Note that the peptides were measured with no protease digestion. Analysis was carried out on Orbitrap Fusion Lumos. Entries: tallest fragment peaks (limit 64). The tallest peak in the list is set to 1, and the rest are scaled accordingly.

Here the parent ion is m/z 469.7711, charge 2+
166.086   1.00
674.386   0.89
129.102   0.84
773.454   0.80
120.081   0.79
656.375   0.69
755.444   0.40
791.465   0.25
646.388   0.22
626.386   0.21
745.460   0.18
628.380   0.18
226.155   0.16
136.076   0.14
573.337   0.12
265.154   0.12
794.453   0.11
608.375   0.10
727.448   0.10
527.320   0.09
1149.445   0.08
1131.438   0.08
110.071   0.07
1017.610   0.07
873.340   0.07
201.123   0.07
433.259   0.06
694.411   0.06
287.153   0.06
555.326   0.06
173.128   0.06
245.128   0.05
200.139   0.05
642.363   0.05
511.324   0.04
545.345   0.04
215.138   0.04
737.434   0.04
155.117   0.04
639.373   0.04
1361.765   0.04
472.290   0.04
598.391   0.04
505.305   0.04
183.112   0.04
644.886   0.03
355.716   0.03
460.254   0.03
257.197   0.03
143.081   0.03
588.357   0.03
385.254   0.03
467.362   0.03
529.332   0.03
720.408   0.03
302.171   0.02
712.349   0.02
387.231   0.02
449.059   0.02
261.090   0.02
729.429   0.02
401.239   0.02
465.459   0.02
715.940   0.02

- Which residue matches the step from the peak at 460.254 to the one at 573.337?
  Subtraction gives 113.083, which matches the residue mass of leucine or isoleucine (L/I) (113.084).

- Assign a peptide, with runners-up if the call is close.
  {"FPKSITVF": "almost certain"}

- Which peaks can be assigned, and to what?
  immonium F (120.081), y1 (166.086), int SI-CO (173.128), int SI-H2O (183.112), int SI (201.123), int IT (215.138), int PK (226.155), b2 (245.128), y2 (265.154), int SIT (302.171), b7^2 (387.231), int SITV (401.239), b4 (460.254), int PKSIT (527.320), a5 (545.345), b5-H2O (555.326), b5 (573.337), int PKSITV (626.386), a6 (646.388), b6-H2O (656.375), b6 (674.386), y6 (694.411), a7 (745.460), b7-H2O (755.444), b7 (773.454), y7 (791.465)

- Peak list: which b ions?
  b2, b4, b5, b6 and b7.

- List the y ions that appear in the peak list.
  y1, y2, y6 and y7.

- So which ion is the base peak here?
  m/z 166.086 corresponds to y1, i.e. the last residue (F), charge 1+.